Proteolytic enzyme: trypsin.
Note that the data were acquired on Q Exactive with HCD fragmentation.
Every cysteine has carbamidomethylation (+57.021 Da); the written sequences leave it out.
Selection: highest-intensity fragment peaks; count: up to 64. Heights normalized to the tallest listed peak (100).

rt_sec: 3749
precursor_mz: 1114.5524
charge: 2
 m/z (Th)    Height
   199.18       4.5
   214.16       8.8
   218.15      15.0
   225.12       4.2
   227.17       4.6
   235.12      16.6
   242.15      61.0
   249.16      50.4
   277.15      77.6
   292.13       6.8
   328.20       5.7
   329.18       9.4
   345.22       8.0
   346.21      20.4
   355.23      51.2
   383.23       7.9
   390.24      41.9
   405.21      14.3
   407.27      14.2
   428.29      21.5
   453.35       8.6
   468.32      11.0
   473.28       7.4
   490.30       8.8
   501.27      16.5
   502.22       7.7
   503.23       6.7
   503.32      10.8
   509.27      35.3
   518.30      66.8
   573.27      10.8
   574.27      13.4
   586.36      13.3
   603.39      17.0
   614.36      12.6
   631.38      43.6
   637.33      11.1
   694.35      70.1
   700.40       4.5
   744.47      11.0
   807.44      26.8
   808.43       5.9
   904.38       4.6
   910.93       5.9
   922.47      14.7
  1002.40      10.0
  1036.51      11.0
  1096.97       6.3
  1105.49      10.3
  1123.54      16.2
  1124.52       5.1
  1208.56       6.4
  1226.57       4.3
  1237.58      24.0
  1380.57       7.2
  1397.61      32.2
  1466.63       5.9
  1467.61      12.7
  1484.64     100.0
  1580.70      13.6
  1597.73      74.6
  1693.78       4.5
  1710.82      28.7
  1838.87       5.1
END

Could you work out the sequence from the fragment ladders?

Precursor m/z = 1114.5524, charge = 2+, neutral mass = 2227.090 Da.

Stepping through the y ions from the C-terminus, beginning from water plus a proton (19.018):
y2 218.15: +199.13 = perhaps A + K (order unknown)
y3 346.21: +128.06 = Q
y4 509.27: +163.06 = Y
y5 637.33: +128.06 = Q
y6 694.35: +57.02 = G
y7 807.44: +113.09 = L/I
y8 922.47: +115.03 = D
y9 1036.51: +114.04 = N
y10 1123.54: +87.03 = S
y11 1237.58: +114.04 = N
y12 1397.61: +160.03 = C(+57.02)
y13 1484.64: +87.03 = S
y14 1597.73: +113.09 = L/I
y15 1710.82: +113.09 = L/I
y16 1838.87: +128.05 = Q
Remaining mass between the last y ion and MH+: 389.23 = a gap (residues unknown)

b ions read from the N-terminal end; the starting point is a proton (1.007):
b2 277.15: +276.14 = perhaps L/I + Y (order unknown)
b3 390.24: +113.09 = L/I
b4 518.30: +128.06 = Q
b5 631.38: +113.08 = L/I
b6 744.47: +113.09 = L/I

So far the sequence reads [276.14]LQLLSCNSNDLGQYQ[199.13], with masses in place of the unread parts. Each L may be isoleucine.

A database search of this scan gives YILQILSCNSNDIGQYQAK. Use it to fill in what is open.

YI accounts for the 276.14 gap (calc. 276.147).
AK accounts for the 199.13 gap (calc. 199.132).
Whole peptide: calculated 2227.094 Da, measured 2227.090.

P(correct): 0.99
Fragment ions:
ion	m/z
int(IL-CO)	199.18
int(LQ-CO)	214.16
y2	218.15
int(IL)	227.17
int(LQ)	242.15
a2	249.16
b2	277.15
int(QY)	292.13
y3-H2O	328.20
y3-NH3	329.18
y3	346.21
int(ILQ)	355.23
b3	390.24
int(ILQI)	468.32
a4	490.30
b4-NH3	501.27
y4	509.27
b4	518.30
a5	603.39
b5-NH3	614.36
b5	631.38
y5	637.33
y6	694.35
b6	744.47
y7	807.44
y16-H2O(2+)	910.93
y8	922.47
y9	1036.51
y10	1123.54
y11	1237.58
y12-NH3	1380.57
y12	1397.61
y13-H2O	1466.63
y13-NH3	1467.61
y13	1484.64
y14-NH3	1580.70
y14	1597.73
y15-NH3	1693.78
y15	1710.82
y16	1838.87